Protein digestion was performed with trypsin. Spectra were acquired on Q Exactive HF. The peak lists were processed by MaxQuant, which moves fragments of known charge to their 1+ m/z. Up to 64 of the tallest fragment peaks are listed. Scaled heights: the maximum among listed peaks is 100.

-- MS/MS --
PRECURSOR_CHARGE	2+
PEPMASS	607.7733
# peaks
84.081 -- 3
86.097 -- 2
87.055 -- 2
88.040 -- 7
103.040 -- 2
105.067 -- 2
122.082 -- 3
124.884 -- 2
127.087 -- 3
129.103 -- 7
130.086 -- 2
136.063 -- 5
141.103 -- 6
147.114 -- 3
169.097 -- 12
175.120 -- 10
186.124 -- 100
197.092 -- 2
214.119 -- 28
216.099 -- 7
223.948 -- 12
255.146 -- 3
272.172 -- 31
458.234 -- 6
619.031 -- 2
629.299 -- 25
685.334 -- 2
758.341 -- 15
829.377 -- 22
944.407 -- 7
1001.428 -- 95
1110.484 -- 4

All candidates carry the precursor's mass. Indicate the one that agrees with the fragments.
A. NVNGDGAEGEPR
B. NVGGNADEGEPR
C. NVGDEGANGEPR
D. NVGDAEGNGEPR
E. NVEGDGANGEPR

D, i.e. NVGDAEGNGEPR.

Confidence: 99%
Interpreted peaks: 186.124: a2, 1001.428: y10, 272.172: y2, 214.119: b2, 629.299: y6, 829.377: y8, 758.341: y7, 175.120: y1, 944.407: y9, 88.040: Imm-D, 458.234: y4, 255.146: y2-17, 197.092: b2-17, 87.055: a1